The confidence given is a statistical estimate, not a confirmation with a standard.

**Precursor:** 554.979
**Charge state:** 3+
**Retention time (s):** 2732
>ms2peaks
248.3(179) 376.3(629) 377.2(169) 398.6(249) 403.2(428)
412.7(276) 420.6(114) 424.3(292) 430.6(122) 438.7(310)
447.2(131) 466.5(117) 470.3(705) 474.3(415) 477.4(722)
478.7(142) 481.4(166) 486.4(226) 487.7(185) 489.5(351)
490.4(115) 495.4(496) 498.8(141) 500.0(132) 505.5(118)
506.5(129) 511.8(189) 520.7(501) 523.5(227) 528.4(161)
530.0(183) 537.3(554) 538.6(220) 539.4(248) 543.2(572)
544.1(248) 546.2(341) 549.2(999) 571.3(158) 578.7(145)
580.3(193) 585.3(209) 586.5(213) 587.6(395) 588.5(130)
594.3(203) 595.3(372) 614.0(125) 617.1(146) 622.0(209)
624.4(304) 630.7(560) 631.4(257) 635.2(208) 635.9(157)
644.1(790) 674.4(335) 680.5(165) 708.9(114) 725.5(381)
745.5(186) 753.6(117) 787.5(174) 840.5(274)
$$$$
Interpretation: K[TMT6plex]QSSSEISLAVER [90%]
Modified residues: a TMT 6/10/11-plex tag on K1
Theoretical neutral mass: 1661.9151 Da
Source protein: Protein PRRC2A (PRRC2A, P48634)
Position in protein: 454-466
Taxon: Homo sapiens
Measured neutral mass: 1661.915 Da
Residues whose order the peaks leave open: K1-S3, S4-E6, E12-R13
Ions assigned: 403.2 y3 | 474.3 y4 | 587.6 y5 | 674.4 y6 | 787.5 y7 | 546.2 y10^2+ | 438.7 b6^2+ | 495.4 b7^2+ | 595.3 b9^2+ | 630.7 b10^2+ | 680.5 b11^2+ | 486.4 b2 or b7-H2O^2+ | 549.2 p-H2O^3+ | 588.5 y5 isotope

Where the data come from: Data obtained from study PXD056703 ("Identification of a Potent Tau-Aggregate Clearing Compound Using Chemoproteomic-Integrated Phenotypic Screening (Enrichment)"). The sample originates from Homo sapiens. Experimental condition: strain: SH-SY5Y; material: cell lysate; extract: streptavidin enrichment of probe-labelled proteins. The peptides result from digestion with trypsin. These are CID spectra acquired on Orbitrap Fusion Lumos. Fragment m/z values are accurate only to about 0.5.